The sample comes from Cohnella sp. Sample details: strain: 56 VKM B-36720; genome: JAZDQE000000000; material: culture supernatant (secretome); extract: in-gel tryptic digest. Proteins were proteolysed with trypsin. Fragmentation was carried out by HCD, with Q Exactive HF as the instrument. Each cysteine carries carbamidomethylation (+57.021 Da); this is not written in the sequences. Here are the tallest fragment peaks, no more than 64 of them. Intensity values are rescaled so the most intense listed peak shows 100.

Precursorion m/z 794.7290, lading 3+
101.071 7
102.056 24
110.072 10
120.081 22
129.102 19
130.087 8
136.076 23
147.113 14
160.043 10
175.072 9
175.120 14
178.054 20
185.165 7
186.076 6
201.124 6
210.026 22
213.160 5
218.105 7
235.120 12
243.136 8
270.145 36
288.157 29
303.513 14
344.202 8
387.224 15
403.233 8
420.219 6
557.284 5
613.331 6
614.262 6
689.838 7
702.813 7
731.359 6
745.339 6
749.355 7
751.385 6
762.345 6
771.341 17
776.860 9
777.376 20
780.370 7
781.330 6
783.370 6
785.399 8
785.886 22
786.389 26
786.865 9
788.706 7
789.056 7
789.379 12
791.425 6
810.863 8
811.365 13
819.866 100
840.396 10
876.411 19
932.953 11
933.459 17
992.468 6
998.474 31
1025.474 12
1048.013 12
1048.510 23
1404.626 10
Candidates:
#1 SSLVMLLPHSYEGQGPEHSSAR	near certain, 99%
PTMs: none
Error: +9.1 ppm
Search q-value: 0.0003
Protein match: 2-oxoglutarate dehydrogenase E1 component (odhA, A0ABT6TET2)
Residues: 720-741
Measured neutral mass: 2381.165 Da
Residues the ladder does not order: S10-E12, G13-Q14, P16-E17, S19-A21
Annotated peaks: y1 = 175.12; y4 = 420.22; y5 = 557.28; y7 = 783.37; y8 = 840.40; y10 = 1025.47; y13 = 1404.63; y13(2+) = 702.81; y14(2+) = 771.34; y15(2+) = 819.87; y16(2+) = 876.41; y17(2+) = 932.95; y18(2+) = 998.47; y19(2+) = 1048.01; b2 = 175.07; b3 = 288.16; b4 = 387.22; y14-H2O(2+) = 762.35; y15-H2O(2+) = 810.86; y15-NH3(2+) = 811.37; b3-H2O = 270.15; b6-H2O = 613.33; precursor-H2O(3+) = 788.71; precursor-NH3(3+) = 789.06; int LV-CO = 185.17; int SL = 201.12; int LV = 213.16; int PH = 235.12; int LVM = 344.20; int PHSYE = 614.26; immonium Q = 101.07; immonium E = 102.06; immonium H = 110.07; immonium Y = 136.08; y17(2+) M+1 = 933.46; y19(2+) M+1 = 1048.51